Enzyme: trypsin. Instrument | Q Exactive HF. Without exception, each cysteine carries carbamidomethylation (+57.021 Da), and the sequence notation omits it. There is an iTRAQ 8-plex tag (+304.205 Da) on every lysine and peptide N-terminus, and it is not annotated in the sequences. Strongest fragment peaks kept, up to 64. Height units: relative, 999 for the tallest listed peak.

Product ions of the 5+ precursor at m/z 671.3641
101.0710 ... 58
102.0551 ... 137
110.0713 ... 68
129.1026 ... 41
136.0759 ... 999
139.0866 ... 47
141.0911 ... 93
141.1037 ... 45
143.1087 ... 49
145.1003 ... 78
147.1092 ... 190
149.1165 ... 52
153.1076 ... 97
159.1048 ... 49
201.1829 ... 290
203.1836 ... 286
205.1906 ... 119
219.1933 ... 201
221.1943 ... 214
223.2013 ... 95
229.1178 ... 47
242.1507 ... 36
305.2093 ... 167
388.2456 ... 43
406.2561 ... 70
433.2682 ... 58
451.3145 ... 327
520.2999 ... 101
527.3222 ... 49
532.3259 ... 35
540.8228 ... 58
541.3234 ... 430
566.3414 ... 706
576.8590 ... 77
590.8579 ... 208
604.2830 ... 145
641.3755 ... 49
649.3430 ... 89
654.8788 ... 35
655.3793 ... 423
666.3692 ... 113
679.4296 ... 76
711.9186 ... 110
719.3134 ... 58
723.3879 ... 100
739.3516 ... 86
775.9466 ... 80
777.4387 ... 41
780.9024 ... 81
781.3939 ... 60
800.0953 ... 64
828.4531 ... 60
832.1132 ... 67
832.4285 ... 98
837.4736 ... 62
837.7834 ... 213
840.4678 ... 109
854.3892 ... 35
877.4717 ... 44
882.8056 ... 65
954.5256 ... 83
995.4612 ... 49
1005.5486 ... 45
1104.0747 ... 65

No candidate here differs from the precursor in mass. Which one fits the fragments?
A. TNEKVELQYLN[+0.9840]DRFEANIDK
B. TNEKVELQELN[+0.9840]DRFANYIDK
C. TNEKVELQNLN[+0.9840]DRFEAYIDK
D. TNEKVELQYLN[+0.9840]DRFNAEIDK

It's B: TNEKVELQELN[+0.9840]DRFANYIDK.

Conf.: 90%
Other contenders: TNEKVELQELNDRFAN[+0.9840]YIDK (5%)
Assignments for the leading candidate:
101.0710 immonium Q
102.0551 immonium E
136.0759 immonium Y
229.1178 internal-VE
242.1507 internal-LQ
305.2093 cleaved tag
406.2561 b1
451.3145 y1
520.2999 b2
532.3259 b4-H2O++
541.3234 b4++
566.3414 y2
590.8579 b5++
649.3430 b3
655.3793 b6++
679.4296 y3
711.9186 b7++
723.3879 y9++
775.9466 b8++
780.9024 y10++
837.7834 b16+++
840.4678 b9++
954.5256 b11++